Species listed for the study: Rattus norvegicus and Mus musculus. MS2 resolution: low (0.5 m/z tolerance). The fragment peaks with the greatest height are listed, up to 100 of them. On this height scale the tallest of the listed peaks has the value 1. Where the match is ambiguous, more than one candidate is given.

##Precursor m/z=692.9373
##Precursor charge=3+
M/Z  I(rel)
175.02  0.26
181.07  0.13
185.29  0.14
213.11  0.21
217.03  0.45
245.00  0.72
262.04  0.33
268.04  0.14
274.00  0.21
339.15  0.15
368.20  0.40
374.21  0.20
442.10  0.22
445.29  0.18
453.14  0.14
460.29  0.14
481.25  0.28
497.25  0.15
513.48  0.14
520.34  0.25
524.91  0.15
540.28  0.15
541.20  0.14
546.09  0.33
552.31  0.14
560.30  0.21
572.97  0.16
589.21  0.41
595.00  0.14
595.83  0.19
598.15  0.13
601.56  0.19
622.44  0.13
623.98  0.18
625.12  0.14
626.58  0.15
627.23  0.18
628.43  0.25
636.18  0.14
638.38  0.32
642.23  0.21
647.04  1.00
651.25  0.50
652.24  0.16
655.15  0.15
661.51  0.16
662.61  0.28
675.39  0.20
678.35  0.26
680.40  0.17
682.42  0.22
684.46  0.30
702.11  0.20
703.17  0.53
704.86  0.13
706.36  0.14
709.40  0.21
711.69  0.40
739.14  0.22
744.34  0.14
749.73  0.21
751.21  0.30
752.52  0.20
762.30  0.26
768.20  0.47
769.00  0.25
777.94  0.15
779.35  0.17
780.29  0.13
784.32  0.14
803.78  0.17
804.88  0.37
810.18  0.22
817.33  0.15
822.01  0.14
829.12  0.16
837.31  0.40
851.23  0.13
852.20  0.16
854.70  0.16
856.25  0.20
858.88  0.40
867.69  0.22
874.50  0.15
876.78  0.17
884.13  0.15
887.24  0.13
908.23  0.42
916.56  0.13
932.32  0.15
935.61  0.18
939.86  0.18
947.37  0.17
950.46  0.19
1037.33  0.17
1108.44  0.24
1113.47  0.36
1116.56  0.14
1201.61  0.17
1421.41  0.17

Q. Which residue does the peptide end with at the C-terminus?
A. R, that is, arginine.

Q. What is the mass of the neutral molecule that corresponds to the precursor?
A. With 1.00728 as the proton mass, (m/z − 1.00728) × 3 = 2075.790 Da.

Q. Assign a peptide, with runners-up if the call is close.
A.
#1 DEEALEDS(+79.97)AEEKMEESR (prob. 0.99)

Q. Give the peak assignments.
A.
mz,ion
175.02,y1+
217.03,a2+
245.00,b2+
262.04,y2+
589.21,y10-H3PO4++
638.38,y10++
651.25,y5+
652.24,y5+ iso1
704.86,b12-H2O++
762.30,y6-NH3+
779.35,y6+ or b13++
852.20,y14++
908.23,b15++ or y7+
932.32,y16-H3PO4++
1037.33,y8+
1108.44,y9+